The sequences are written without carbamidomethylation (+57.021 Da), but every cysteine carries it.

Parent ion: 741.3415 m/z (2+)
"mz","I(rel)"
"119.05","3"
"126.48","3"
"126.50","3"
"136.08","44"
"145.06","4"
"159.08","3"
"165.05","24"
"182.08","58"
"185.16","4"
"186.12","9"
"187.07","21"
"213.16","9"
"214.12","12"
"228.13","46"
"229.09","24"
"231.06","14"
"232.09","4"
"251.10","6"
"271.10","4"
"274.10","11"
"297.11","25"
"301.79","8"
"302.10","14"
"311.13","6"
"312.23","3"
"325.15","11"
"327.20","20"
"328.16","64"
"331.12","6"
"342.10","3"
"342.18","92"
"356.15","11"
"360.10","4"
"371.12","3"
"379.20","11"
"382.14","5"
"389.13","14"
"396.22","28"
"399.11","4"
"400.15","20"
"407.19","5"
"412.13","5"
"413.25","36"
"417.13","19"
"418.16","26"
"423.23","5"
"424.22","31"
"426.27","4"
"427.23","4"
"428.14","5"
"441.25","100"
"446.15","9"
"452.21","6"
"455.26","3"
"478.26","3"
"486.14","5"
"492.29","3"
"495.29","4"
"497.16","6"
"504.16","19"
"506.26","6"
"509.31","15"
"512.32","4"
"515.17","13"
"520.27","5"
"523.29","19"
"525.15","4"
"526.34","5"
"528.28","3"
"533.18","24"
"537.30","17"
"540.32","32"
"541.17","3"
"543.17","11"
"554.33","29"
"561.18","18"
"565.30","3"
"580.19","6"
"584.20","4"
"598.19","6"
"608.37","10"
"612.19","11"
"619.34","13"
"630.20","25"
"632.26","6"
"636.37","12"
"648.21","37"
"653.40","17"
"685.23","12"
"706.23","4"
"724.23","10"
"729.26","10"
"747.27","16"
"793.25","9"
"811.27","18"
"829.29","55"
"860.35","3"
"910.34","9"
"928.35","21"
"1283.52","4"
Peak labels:
182.08	y1 +Y
297.11	y2 +D
412.13	y3 +D
541.17	y4 +E
598.19	y5 +G
685.23	y6 +S
829.29	y8 +SG
928.35	y9 +V
228.13	b2 +IN
342.18	b3 +N
441.25	b4 +V
554.33	b5 +I
653.40	b6 +V
580.19	y5-H2O
724.23	y7-H2O
811.27	y8-H2O
910.34	y9-H2O
325.15	b3-NH3
423.23	b4-H2O
424.22	b4-NH3
537.30	b5-NH3
636.37	b6-NH3
413.25	a4
145.06	internal SG
159.08	internal GE-CO
185.16	internal VI-CO
186.12	internal NV-CO
187.07	internal GE
213.16	internal VI
214.12	internal NV
229.09	internal NN
231.06	internal DD
232.09	internal SGS
274.10	internal SGE
302.10	internal GED
312.23	internal VIV
327.20	internal NVI
328.16	internal NNV
331.12	internal GSGE
360.10	internal EDD
389.13	internal SGED
417.13	internal GEDD
426.27	internal NVIV
136.08	immonium Y
Proposed peptide: INNVIVSGSGEDDY
Est. probability: 0.98
Precursor error: +0.2 ppm
Matched intensity: 63%
Organism: Sordaria macrospora
Neutral mass: 1480.668 Da
Residues the ladder does not order: I1-N2, S7-G8

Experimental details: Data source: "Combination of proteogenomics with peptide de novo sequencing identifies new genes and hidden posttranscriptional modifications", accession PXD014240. Organism: Sordaria macrospora. Experimental condition: strain: R19027 (wild type); genotype: wild type; genome: PRJNA391581; material: mycelium; time: 7 days; medium: BMM liquid medium; method: trypsin digestion, pH 8. Protein digestion was performed with trypsin.